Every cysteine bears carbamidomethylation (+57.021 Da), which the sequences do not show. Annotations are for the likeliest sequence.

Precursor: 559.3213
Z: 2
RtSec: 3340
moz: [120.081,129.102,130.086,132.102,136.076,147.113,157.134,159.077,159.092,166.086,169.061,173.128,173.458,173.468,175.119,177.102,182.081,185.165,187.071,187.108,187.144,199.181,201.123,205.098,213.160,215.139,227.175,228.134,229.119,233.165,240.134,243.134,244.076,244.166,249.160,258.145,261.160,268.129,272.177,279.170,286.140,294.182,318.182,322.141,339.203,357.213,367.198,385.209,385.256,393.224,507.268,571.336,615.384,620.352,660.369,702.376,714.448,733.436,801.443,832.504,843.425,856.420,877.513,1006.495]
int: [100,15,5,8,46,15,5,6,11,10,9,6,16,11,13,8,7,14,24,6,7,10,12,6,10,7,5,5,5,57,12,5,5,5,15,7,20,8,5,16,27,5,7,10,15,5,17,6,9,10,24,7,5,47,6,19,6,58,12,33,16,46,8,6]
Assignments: 175.12 = y1 +R | 393.22 = y3 +FA | 507.27 = y4 +N | 620.35 = y5 +L | 733.44 = y6 +L | 832.50 = y7 +V | 187.07 = b2 +EG | 286.14 = b3 +V | 385.21 = b4 +V | 169.06 = b2-H2O | 268.13 = b3-H2O | 367.20 = b4-H2O | 159.08 = a2 | 258.15 = a3 | 357.21 = a4 | 185.17 = internal VL-CO | 199.18 = internal LL-CO | 213.16 = internal VL | 227.18 = internal LL | 228.13 = internal LN | 120.08 = Imm-F
Peptide: EGVVLLNFAR [confident]
PTMs: none
Formula: C51H84N14O14
Calculated mass: 1116.6291 Da
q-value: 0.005
Measured neutral mass: 1116.628 Da
Residues the ladder does not order: E1-G2, F8-A9

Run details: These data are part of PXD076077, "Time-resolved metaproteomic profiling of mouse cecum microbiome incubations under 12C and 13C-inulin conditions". The peptides result from digestion with trypsin. Instrument: Orbitrap Fusion; fragmentation: HCD.